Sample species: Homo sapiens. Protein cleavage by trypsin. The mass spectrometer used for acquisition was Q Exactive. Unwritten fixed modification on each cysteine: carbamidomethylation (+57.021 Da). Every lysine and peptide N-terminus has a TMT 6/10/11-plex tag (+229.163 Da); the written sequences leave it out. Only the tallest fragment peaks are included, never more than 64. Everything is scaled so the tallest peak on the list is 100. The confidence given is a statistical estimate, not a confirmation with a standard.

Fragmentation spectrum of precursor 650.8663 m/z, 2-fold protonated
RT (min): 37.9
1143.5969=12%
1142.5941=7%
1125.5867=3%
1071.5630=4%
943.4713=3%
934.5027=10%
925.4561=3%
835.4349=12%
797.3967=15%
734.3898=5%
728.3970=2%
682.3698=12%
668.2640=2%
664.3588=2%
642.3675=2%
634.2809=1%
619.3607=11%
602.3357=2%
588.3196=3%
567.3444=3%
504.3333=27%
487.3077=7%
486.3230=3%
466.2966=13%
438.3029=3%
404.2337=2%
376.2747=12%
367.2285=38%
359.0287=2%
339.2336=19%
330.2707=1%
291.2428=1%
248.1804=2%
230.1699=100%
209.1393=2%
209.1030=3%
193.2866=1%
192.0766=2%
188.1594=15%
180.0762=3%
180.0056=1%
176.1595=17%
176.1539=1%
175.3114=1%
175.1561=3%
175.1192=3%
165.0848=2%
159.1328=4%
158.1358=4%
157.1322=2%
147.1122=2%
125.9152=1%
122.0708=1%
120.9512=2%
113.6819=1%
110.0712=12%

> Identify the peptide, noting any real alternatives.
1. HVTDDQK, probability 0.99

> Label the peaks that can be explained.
230.1699 is whole tag; 367.2285 is b1; 504.3333 is y2; 339.2336 is a1; 797.3967 is b5; 466.2966 is b2; 835.4349 is y5; 682.3698 is b4; 110.0712 is imm. H; 376.2747 is y1; 619.3607 is y3; 934.5027 is y6; 487.3077 is y2-17; 734.3898 is y4; 925.4561 is b6; 567.3444 is b3; 438.3029 is a2; 486.3230 is y2-18; 664.3588 is b4-18; 602.3357 is y3-17

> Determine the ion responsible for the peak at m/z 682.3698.
Assignment for m/z 682.3698: b4, i.e. the first 4 residues (HVTD), charge 1+.

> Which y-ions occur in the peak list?
y1, y2, y3, y4, y5 and y6.

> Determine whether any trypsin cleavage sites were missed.
It has none.